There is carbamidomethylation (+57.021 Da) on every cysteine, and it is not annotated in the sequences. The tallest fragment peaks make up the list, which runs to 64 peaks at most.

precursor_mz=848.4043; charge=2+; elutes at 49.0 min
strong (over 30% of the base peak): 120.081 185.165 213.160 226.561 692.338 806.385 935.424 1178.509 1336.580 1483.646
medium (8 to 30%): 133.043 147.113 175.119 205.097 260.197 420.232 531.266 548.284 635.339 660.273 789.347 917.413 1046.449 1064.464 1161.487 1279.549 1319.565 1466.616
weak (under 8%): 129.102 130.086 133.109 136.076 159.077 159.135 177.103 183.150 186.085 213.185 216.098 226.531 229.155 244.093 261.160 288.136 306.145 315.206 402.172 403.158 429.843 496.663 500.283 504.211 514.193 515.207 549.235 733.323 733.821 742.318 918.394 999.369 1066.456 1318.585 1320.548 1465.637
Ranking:
1. VIFGTNEENGSQCLK, 99%
PTMs: only the fixed ones; Precursor error: +0.4 ppm; Intensity explained: 80%; Backbone bonds with an ion: 12 of 14; Protein match: Dipeptidase PepV (CBS1_03645, A0ABX5QR39); Protein positions: 149-163; Species: Fervidobacterium changbaicum; Measured neutral mass: 1694.794 Da; Order not fixed by the main ion series: V1-I2, G10-S11
Identified fragments:
185.165: a2
213.160: b2
806.385: y7
1336.580: y12
935.424: y8
1483.646: y13
1178.509: y10
120.081: immonium F
692.338: y6
1064.464: y9
420.232: y3
1279.549: y11
147.113: y1
205.097: int(FG)
917.413: y8-H2O
1319.565: y12-NH3
1046.449: y9-H2O
1161.487: y10-NH3
133.043: immonium C(cam)
260.197: y2
1466.616: y13-NH3
660.273: y12-NH3++
789.347: y7-NH3
548.284: y4
129.102: y1-H2O
918.394: y8-NH3
130.086: y1-NH3
1465.637: y13-H2O
742.318: y13++
733.821: y13-NH3++
306.145: int(FGT)
288.136: int(FGT-H2O)
733.323: y13-H2O++
244.093: int(NE)
261.160: int(IF)
500.283: b5-H2O
216.098: int(TN)
177.103: int(FG-CO)
159.077: int(GT)

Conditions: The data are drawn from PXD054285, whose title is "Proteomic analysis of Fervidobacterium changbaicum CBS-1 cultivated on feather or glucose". The sample is from Fervidobacterium changbaicum. The sample: strain: CBS-1; genome: CP026721. The protease used was trypsin. The experiment used Orbitrap Exploris 480 as its mass spectrometer.